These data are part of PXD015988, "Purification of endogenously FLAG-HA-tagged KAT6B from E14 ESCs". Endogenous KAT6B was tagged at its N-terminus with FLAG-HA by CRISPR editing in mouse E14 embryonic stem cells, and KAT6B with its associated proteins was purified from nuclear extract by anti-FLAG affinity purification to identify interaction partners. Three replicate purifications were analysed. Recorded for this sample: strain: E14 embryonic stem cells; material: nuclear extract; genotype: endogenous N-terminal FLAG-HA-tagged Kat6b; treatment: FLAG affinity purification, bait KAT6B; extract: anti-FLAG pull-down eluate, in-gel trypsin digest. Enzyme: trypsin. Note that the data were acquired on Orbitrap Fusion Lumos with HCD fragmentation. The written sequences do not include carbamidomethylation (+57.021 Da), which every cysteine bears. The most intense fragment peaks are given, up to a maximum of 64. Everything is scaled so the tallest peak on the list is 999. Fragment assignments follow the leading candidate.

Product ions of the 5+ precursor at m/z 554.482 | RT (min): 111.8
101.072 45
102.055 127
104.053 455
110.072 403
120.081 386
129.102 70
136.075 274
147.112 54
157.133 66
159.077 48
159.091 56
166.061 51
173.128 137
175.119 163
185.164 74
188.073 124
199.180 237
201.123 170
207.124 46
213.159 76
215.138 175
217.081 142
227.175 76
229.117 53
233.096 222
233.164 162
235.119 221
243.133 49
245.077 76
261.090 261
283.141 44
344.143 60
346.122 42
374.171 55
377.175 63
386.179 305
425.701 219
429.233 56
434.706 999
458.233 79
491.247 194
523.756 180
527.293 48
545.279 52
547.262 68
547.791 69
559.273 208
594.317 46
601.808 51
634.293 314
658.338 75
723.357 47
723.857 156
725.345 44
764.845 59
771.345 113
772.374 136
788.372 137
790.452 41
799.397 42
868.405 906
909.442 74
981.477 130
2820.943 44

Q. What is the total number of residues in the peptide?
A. 24 residues long.

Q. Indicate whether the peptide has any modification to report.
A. No, none to report.

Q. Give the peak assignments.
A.
mz,ion
175.119,y(1) +R
547.262,y(4) +GWE
634.293,y(5) +S
771.345,y(6) +H
386.179,y(6)^2+
868.405,y(7) +P
434.706,y(7)^2+
981.477,y(8) +I
491.247,y(8)^2+
547.791,y(9)^2+ +I
658.338,y(17)^3+
261.090,b(2) +ME
374.171,b(3) +I
909.442,b(8)
523.756,b(9)^2+ +H
559.273,b(10)^2+ +A
723.857,b(13)^2+ +LTD
788.372,b(14)^2+ +E
377.175,y(6)-H2O^2+
425.701,y(7)-H2O^2+
233.096,a(2)
185.164,int. IV-CO
199.180,int. II-CO
201.123,int. EV-CO
207.124,int. PH-CO
213.159,int. IV
215.138,int. LT
217.081,int. TD
227.175,int. II
229.117,int. EV
235.119,int. PH
243.133,int. EI
245.077,int. DE
344.143,int. DEV
346.122,int. TDE
102.055,imm(E)
104.053,imm(M)
110.072,imm(H)
159.091,imm(W)

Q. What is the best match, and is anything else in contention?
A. MEIVDHALHALTDEVIIPHSGWER
Reliability: almost certain, 99%